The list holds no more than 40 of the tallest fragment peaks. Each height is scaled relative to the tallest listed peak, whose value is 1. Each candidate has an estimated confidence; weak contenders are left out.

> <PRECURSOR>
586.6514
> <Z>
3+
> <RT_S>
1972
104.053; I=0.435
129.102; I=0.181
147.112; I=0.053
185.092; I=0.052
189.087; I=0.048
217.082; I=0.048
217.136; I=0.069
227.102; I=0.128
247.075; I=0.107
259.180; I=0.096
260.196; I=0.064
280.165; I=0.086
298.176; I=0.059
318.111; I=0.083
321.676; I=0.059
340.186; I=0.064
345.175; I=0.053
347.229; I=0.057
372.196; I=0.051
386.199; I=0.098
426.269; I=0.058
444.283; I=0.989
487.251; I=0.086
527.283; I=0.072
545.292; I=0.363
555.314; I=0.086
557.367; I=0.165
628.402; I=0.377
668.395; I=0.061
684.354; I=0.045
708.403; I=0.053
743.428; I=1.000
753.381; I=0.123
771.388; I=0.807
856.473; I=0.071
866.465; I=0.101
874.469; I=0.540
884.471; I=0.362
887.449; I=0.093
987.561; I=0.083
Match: SEKVTPEIMDALPSLK (0.99)
Intensity explained: 91% | From protein: D-3-phosphoglycerate dehydrogenase (Amuc_0705, B2UQ07) | Species: Akkermansia muciniphila | Precursor neutral mass: 1756.932 Da | Stretches of unproven order: S1-E2, V4-T5
What each peak is: 147.112 y1 +K; 260.196 y2 +L; 347.229 y3 +S; 444.283 y4 +P; 557.367 y5 +L; 628.402 y6 +A; 743.428 y7 +D; 874.469 y8 +M; 987.561 y9 +I; 217.082 b2 +SE; 345.175 b3 +K; 545.292 b5 +VT; 321.676 b6^2 +P; 771.388 b7 +E; 386.199 b7^2; 884.471 b8 +I; 129.102 y1-18; 426.269 y4-18; 527.283 b5-18; 753.381 b7-18; 866.465 b8-18; 189.087 a2; 856.473 a8; 185.092 internal-PS; 227.102 internal-PE; 247.075 internal-MD; 280.165 internal-VTP-18; 298.176 internal-VTP; 318.111 internal-MDA; 340.186 internal-PEI; 104.053 immonium M

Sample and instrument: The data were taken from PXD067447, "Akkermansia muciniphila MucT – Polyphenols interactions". organism=Akkermansia muciniphila ATCC BAA-835. Sample details: strain: MucT (ATCC BAA-835); material: cells; medium: basal medium; treatment: vehicle control; time: 21 h. Enzymatic digestion was performed using trypsin. Fragmentation: HCD; instrument: Orbitrap Exploris 480.